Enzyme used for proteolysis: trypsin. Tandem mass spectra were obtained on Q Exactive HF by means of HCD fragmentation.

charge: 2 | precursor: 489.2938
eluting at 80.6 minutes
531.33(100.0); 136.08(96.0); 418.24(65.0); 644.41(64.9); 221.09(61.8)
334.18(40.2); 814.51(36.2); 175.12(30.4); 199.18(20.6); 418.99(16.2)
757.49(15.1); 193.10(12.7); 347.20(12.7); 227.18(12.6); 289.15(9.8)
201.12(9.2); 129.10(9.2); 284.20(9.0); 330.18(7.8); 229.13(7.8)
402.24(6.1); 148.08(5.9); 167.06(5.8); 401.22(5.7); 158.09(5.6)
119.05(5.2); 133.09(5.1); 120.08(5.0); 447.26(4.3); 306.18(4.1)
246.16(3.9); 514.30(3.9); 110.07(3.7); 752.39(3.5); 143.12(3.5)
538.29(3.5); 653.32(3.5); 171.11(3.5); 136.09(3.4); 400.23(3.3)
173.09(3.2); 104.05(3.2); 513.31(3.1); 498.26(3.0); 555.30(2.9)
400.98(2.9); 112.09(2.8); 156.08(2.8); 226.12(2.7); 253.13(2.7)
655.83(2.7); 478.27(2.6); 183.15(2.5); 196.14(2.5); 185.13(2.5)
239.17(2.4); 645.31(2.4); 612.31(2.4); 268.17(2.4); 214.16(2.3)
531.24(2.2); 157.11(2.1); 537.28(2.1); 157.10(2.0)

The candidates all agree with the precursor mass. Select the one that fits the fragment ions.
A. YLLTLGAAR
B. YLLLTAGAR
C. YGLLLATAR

Option: C; peptide: YGLLLATAR. A count of matched b and y ions gives 3 for A, 3 for B and 11 for C.

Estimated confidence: almost certain
Assigned peaks:
531.33 y5
136.08 immonium Y
418.24 y4
644.41 y6
221.09 b2
334.18 b3
814.51 y8
175.12 y1
199.18 LL-CO internal
757.49 y7
193.10 a2
347.20 y3
227.18 LL internal
284.20 GLL internal
330.18 y3-NH3
229.13 y2-NH3
401.22 y4-NH3
158.09 y1-NH3
447.26 b4
306.18 a3
246.16 y2
514.30 y5-NH3
143.12 GL-CO internal
171.11 GL internal
400.23 y4-H2O
173.09 AT internal
513.31 y5-H2O
112.09 immonium R-NH3
185.13 LA internal
157.11 y1-H2O